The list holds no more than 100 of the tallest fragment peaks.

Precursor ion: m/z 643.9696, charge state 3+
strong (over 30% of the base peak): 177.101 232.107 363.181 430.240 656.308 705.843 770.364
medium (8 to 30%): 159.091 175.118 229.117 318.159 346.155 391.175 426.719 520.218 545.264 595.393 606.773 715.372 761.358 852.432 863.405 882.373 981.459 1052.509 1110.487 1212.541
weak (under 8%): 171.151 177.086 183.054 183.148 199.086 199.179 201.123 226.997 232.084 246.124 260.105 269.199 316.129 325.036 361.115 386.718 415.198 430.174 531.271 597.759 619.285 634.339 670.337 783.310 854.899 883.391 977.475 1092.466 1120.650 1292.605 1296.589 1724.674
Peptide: [Carbamidomethyl]-FWEVVC[Carbamidomethyl]AEHGIDPTGR, 80%
Peak assignments: {"175.118": "y1", "430.240": "y4", "545.264": "y5", "715.372": "y7", "852.432": "y8", "426.719": "y8(2+)", "1052.509": "y10", "1212.541": "y11", "606.773": "y11(2+)", "656.308": "y12(2+)", "705.843": "y13(2+)", "770.364": "y14(2+)", "863.405": "y15(2+)", "391.175": "b2", "520.218": "b3", "619.285": "b4", "761.358": "y14-H2O(2+)", "177.101": "a1", "363.181": "a2", "201.123": "internal EV-CO", "229.117": "internal EV", "260.105": "internal VC[Carbamidomethyl]", "316.129": "internal WE", "361.115": "internal C[Carbamidomethyl]AE", "415.198": "internal WEV", "159.091": "Imm-W"}

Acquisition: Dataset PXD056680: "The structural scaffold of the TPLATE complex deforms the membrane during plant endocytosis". Sample source (organism): Arabidopsis thaliana. Purified TPLATE complex crosslinked with DSSO in solution, reduced, alkylated, Trypsin/LysC digested; nanoLC on 50 cm μPAC C18 column, Orbitrap Fusion Lumos data-dependent acquisition with stepped HCD. enzyme=trypsin.